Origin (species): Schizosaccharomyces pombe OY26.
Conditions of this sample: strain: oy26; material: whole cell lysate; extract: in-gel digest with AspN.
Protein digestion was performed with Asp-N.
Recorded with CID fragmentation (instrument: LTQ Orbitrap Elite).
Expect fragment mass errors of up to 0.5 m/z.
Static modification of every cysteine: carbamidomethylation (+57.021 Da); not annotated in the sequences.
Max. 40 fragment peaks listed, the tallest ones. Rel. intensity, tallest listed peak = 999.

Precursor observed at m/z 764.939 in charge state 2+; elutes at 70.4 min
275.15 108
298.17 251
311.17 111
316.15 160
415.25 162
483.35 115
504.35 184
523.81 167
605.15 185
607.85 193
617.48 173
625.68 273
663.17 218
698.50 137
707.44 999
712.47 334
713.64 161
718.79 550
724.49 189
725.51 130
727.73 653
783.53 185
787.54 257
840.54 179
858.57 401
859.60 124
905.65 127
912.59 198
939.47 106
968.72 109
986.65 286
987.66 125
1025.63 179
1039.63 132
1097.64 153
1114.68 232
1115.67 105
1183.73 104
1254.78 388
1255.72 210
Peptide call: DSLVQKAGIISAAKAG (very high)
Modified residues: none; Molecular formula: C66H117N19O22; Calculated mass: 1527.8621 Da; Share of listed intensity explained: 71%; Bonds covered: 11 of 15; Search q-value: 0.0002; From protein: Elongation factor 2 (eft201, O14460); Position in protein: 37-52; Organism: Schizosaccharomyces pombe; Residues the ladder does not order: S2-L3, G8-I9, S11-A12, K14-A15
Matched peaks:
m/z 275.15: y3
m/z 504.35: y6
m/z 617.48: y7
m/z 787.54: y9
m/z 858.57: y10
m/z 986.65: y11
m/z 1114.68: y12
m/z 707.44: y15++
m/z 316.15: b3
m/z 415.25: b4
m/z 912.59: b9
m/z 1025.63: b10
m/z 1183.73: b12
m/z 1254.78: b13
m/z 727.73: b15++
m/z 712.47: y8-H2O
m/z 840.54: y10-H2O
m/z 968.72: y11-H2O
m/z 698.50: y15-H2O++
m/z 298.17: b3-H2O
m/z 724.49: b7-H2O
m/z 713.64: y8-H2O 13C
m/z 859.60: y10 13C
m/z 987.66: y11 13C
m/z 1115.67: y12 13C
m/z 1255.72: b13 13C